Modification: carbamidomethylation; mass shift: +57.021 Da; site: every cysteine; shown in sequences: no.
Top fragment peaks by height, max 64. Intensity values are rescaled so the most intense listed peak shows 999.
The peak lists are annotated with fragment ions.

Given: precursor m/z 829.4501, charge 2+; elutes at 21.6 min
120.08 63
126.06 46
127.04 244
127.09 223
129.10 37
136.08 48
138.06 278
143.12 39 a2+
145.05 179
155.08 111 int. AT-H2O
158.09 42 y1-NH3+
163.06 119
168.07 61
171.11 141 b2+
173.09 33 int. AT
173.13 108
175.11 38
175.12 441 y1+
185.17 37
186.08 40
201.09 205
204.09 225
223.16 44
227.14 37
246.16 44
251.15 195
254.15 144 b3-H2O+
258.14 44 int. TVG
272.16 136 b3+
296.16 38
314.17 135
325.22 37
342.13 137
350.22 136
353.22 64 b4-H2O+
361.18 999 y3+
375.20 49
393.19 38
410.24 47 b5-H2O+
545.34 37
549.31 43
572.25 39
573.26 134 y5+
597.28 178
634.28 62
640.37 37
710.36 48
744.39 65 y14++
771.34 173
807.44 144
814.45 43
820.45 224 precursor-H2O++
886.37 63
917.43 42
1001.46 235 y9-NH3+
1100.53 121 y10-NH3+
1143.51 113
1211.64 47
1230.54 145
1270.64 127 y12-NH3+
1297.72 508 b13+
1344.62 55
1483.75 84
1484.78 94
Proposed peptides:
1) VATVGLVTSTRPDGER [probable]
Mods: none | Precursor mass error: +3.7 ppm | Bond coverage: 5 of 15 | Measured neutral mass: 1656.886 Da | Residues the ladder does not order: V1-A2, V4-R11, P12-D13, G14-E15

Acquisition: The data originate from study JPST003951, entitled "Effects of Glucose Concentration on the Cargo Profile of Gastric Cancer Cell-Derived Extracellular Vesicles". organism=Mus musculus. EVs isolated from conditioned media of GAN-KP cells; proteins analysed by LC-MS/MS on a Q Exactive and searched against SwissProt Mus musculus. Experimental condition: strain: GAN-KP gastric cancer cells; material: extracellular vesicles from conditioned medium. The digesting enzyme was trypsin. The instrument was Q Exactive.